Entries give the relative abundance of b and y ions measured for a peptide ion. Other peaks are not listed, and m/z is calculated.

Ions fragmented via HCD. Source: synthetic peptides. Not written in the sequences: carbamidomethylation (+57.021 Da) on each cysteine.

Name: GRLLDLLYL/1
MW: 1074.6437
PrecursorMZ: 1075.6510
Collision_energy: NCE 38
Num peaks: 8
214.130 18 b2
295.165 5 y2
327.214 7 b3
440.298 9 b4
555.325 100 b5
668.409 9 b6
781.493 9 b7
944.556 5 b8

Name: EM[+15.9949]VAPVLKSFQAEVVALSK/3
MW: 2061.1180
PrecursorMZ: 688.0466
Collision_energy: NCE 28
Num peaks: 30
147.113 1 y1
234.145 3 y2
277.085 8 b2
347.229 2 y3
376.154 6 b3
418.266 3 y4
447.191 3 b4
517.334 2 y5
546.308 1 y10++
616.403 3 y6
643.312 1 b6
653.872 5 y12++
710.414 10 y13++
723.869 1 b13++
745.445 3 y7
756.396 1 b7
759.948 3 y14++
773.403 1 b14++
808.475 100 y15++
816.483 6 y8
843.993 27 y16++
884.491 1 b8
893.527 20 y17++
944.541 3 y9
958.514 1 b18++
967.045 1 y18++
1091.609 2 y10
1178.642 7 y11
1306.737 2 y12
1419.821 1 y13

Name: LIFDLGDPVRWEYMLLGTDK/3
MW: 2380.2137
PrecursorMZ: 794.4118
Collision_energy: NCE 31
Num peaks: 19
147.113 28 y1
227.175 79 b2
262.140 11 y2
363.187 10 y3
374.244 12 b3
420.209 36 y4
489.271 17 b4
533.293 15 y5
646.377 12 y6
804.416 81 y13++
861.930 6 y14++
890.440 51 y15++
940.481 19 y8
946.982 43 y16++
970.524 5 b9
1004.496 30 y17++
1069.523 12 y9
1078.030 100 y18++
1134.572 12 y19++

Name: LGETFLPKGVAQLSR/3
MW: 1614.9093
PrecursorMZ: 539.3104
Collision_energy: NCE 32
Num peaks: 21
171.113 30 b2
175.119 24 y1
262.151 7 y2
300.155 11 b3
375.235 9 y3
401.203 4 b4
429.761 9 y8++
478.288 66 y9++
503.294 11 y4
534.830 19 y10++
548.271 12 b5
557.319 4 b11++
574.331 19 y5
608.364 14 y11++
658.888 33 y12++
723.409 28 y13++
730.421 36 y7
751.920 100 y14++
858.516 7 y8
955.568 63 y9
1215.721 5 y11

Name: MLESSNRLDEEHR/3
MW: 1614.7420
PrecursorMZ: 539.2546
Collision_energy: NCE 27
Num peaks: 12
175.119 2 y1
245.132 14 b2
312.178 3 y2
374.174 2 b3
441.220 1 y3
534.763 1 y8++
570.263 2 y4
578.279 4 y9++
621.795 25 y10++
685.290 1 y5
686.316 100 y11++
742.858 32 y12++

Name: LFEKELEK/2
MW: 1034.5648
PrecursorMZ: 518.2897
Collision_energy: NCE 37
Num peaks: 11
147.113 100 y1
261.160 32 b2
276.155 17 y2
389.239 40 y3
390.202 8 b3
461.748 56 y7++
518.282 75 y4
646.377 55 y5
647.340 35 b5
775.420 92 y6
922.488 56 y7

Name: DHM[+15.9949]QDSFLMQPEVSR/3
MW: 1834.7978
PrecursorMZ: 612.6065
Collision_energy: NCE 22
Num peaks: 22
175.119 1 y1
262.151 3 y2
294.161 24 y5++
358.190 3 y6++
361.219 1 y3
423.711 6 y7++
439.161 3 b7++
480.253 3 y8++
490.262 3 y4
495.703 24 b8++
561.223 16 b9++
587.315 100 y5
625.252 8 b10++
643.214 1 b5
715.373 26 y6
730.246 4 b6
846.414 18 y7
877.315 26 b7
959.498 3 y8
990.399 44 b8
1121.439 10 b9
1249.498 6 b10

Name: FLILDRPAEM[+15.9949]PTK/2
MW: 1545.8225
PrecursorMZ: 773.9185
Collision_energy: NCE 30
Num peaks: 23
147.113 32 y1
248.160 5 y2
261.160 100 b2
345.213 79 y3
374.244 27 b3
428.258 29 b7++
473.245 13 y8++
492.249 22 y4
587.300 13 y10++
602.355 7 b5
621.291 4 y5
643.842 27 y11++
700.384 12 y12++
700.866 13 b12++
758.456 21 b6
789.381 17 y7
926.546 12 b8
945.482 18 y8
1055.588 66 b9
1060.509 15 y9
1173.593 28 y10
1202.624 54 b10
1286.677 18 y11

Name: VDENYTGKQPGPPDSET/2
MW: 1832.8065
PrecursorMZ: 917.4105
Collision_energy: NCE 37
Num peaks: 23
120.066 2 y1
215.103 24 b2
249.108 1 y2
336.140 1 y3
344.145 8 b3
451.167 1 y4
458.188 9 b4
548.220 15 y5
621.251 9 b5
645.273 100 y6
692.331 3 b13++
702.294 9 y7
722.299 3 b6
779.321 2 b7
799.347 81 y8
907.416 3 b8
927.405 3 y9
1035.474 12 b9
1055.500 3 y10
1112.522 8 y11
1189.548 3 b11
1213.570 8 y12
1376.633 1 y13

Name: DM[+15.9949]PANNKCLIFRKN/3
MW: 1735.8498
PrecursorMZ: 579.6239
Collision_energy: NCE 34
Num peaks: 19
131.081 1 y2++
133.061 29 y1
261.156 5 y2
263.070 33 b2
339.208 3 y5++
394.174 2 b7++
417.257 10 y3
475.766 3 y7++
539.813 4 y8++
564.325 29 y4
596.835 5 y9++
653.856 15 y10++
677.409 20 y5
689.375 21 y11++
737.901 100 y12++
790.493 16 y6
950.524 20 y7
1078.619 5 y8
1192.662 3 y9

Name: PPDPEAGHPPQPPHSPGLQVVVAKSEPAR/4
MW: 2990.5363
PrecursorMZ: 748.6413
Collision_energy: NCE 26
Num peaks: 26
175.119 13 y1
195.113 9 b2
310.140 31 b3
343.209 20 y3
344.193 6 y6++
429.246 16 y8++
478.780 8 y9++
559.283 45 y5
562.262 8 b11++
623.683 49 y18+++
646.315 11 b19+++
679.338 16 b20+++
687.378 28 y6
725.922 32 y14++
731.071 58 y21+++
758.416 39 y7
769.438 11 y15++
801.353 9 b8
819.443 10 y24+++
857.484 38 y8
886.494 12 y17++
894.809 100 y26+++
935.021 33 y18++
956.552 11 y9
1055.621 10 y10
1096.103 22 y21++

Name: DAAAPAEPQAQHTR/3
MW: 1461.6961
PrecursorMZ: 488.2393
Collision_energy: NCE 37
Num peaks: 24
175.119 7 y1
187.071 100 b2
207.116 1 y3++
258.108 65 b3
271.146 1 y4++
276.167 8 y2
306.664 1 y5++
329.146 5 b4
370.694 2 y6++
413.226 14 y3
419.220 43 y7++
426.198 1 b5
483.741 2 y8++
497.235 1 b6
519.260 2 y9++
541.284 10 y4
567.786 8 y10++
603.305 1 y11++
612.321 22 y5
740.380 9 y6
837.433 90 y7
966.475 11 y8
1037.512 12 y9
1134.565 1 y10